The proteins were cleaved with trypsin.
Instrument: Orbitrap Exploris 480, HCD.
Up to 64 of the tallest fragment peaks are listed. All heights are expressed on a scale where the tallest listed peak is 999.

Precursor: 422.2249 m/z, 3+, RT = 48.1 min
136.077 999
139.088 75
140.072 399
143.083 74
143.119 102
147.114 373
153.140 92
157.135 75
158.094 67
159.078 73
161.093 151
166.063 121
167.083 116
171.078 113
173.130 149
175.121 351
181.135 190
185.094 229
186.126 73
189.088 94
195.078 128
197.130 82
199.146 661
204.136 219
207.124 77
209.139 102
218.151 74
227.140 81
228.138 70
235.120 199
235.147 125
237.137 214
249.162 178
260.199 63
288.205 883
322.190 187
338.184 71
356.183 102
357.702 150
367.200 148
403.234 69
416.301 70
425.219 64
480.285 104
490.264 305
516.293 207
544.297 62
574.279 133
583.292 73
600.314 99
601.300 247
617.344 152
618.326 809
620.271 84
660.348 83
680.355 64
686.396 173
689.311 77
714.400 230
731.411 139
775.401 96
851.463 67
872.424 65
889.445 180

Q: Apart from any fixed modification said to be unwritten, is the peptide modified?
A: No modifications to list.

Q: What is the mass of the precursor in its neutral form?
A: Result 1263.653 Da; calc: (m/z − 1.00728) × 3.

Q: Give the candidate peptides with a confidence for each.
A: VYLNDEDKLR
ID confidence: very strong
Other candidates: -

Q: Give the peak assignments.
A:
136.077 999 imm. Y
139.088 75 ?
140.072 399 ?
143.083 74 ?
143.119 102 ?
147.114 373 ?
153.140 92 ?
157.135 75 ?
158.094 67 y1-NH3
159.078 73 ?
161.093 151 ?
166.063 121 ?
167.083 116 ?
171.078 113 ?
173.130 149 ?
175.121 351 y1
181.135 190 ?
185.094 229 ?
186.126 73 ?
189.088 94 ?
195.078 128 ?
197.130 82 ?
199.146 661 ?
204.136 219 ?
207.124 77 ?
209.139 102 ?
218.151 74 ?
227.140 81 ?
228.138 70 ?
235.120 199 ?
235.147 125 a2
237.137 214 ?
249.162 178 ?
260.199 63 ?
288.205 883 y2
322.190 187 ?
338.184 71 ?
356.183 102 ?
357.702 150 ?
367.200 148 ?
403.234 69 ?
416.301 70 y3
425.219 64 ?
480.285 104 ?
490.264 305 b4
516.293 207 ?
544.297 62 ?
574.279 133 ?
583.292 73 ?
600.314 99 ?
601.300 247 ?
617.344 152 ?
618.326 809 ?
620.271 84 ?
660.348 83 ?
680.355 64 ?
686.396 173 ?
689.311 77 ?
714.400 230 ?
731.411 139 ?
775.401 96 y6
851.463 67 ?
872.424 65 y7-NH3
889.445 180 y7

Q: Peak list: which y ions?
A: y1, y2, y3, y6 and y7.